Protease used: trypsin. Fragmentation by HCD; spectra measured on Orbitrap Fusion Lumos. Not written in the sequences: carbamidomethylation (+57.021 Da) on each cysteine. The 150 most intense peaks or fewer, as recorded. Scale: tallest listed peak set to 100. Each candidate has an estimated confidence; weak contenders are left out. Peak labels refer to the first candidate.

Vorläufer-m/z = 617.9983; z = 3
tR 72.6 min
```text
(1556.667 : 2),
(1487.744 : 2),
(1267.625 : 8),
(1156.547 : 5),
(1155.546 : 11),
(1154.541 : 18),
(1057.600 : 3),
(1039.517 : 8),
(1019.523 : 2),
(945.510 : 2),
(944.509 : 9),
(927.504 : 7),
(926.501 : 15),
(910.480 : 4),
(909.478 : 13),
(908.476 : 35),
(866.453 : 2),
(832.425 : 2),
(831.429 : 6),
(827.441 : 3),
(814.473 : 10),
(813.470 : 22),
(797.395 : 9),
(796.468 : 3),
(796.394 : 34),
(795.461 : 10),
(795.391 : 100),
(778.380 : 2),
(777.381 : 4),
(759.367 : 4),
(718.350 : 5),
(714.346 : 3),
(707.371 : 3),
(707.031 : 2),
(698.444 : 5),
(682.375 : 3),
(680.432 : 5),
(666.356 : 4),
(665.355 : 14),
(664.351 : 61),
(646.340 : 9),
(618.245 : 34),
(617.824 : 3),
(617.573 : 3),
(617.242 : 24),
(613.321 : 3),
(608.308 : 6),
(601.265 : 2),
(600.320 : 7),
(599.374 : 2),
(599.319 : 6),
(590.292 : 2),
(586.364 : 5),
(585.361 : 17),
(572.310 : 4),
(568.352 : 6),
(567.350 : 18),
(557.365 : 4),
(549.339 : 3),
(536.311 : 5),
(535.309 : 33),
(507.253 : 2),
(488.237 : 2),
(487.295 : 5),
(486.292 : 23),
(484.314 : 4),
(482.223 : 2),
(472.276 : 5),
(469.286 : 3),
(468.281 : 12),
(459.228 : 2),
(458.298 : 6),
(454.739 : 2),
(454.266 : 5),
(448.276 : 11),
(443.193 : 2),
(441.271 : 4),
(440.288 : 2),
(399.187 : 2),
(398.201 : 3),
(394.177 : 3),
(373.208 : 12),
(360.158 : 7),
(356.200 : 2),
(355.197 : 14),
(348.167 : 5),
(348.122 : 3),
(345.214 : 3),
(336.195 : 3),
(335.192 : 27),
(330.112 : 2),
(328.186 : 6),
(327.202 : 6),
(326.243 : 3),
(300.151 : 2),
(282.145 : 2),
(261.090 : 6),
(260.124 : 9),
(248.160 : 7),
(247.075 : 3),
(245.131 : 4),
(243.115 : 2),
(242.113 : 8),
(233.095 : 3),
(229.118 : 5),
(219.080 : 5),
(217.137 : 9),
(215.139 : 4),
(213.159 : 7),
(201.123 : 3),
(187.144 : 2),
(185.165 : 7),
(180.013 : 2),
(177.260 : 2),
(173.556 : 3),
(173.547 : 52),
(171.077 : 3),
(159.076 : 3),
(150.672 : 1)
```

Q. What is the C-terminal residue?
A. It is lysine (K).

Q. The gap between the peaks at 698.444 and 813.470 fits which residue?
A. Delta = 115.026; match: aspartate (D) (residue mass 115.027).

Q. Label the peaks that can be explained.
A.
mz,ion
795.391,y7
664.351,y6
908.476,y8
796.394,y7 iso1
535.309,y5
335.192,y3
486.292,b5
813.470,b8
567.350,b6-18
1154.541,y10
585.361,b6
926.501,b9-18
665.355,y6 iso1
355.197,b4-18
909.478,y8 iso1
468.281,b5-18
373.208,b4
448.276,y4
1155.546,y10 iso1
795.461,b8-18
814.473,b8 iso1
797.395,y7 iso2
260.124,b3
944.509,b9
217.137,int(ML-28)
646.340,y6-18
1267.625,y11
1039.517,y9
242.113,b3-18
248.160,y2
927.504,b9-18 iso1
360.158,int(IDM)
213.159,int(IV)
185.165,int(IV-28)
458.298,a5
568.352,b6-18 iso1
328.186,int(VID)
261.090,int(ME)
1156.547,y10 iso2
536.311,y5 iso1
229.118,int(ID)
680.432,b7-18
698.444,b7
219.080,int(DM-28)
586.364,b6 iso1
487.295,b5 iso1
245.131,int(ML)
777.381,y7-18
910.480,y8 iso2
441.271,int(IVID)
557.365,a6
215.139,int(TI)
666.356,y6 iso2
326.243,int(IIV)
345.214,a4
159.076,b2
796.468,b8-18 iso1
233.095,int(ME-28)
201.123,int(SI)
1057.600,b10
336.195,y3 iso1
247.075,int(DM)
348.122,int(MES)
398.201,y7^2
469.286,b5-18 iso1
330.112,int(MES-18)
454.739,y8^2
945.510,b9 iso1
356.200,b4-18 iso1
778.380,y7-18 iso1
459.228,int(VIDM)
243.115,b3-18 iso1
187.144,int(TI-28)

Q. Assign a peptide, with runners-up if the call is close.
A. TGTIIVIDMLMESISTK 99%

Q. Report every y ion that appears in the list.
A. y2, y3, y4, y5, y6, y7, y8, y9, y10 and y11.

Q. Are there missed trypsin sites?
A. None were missed.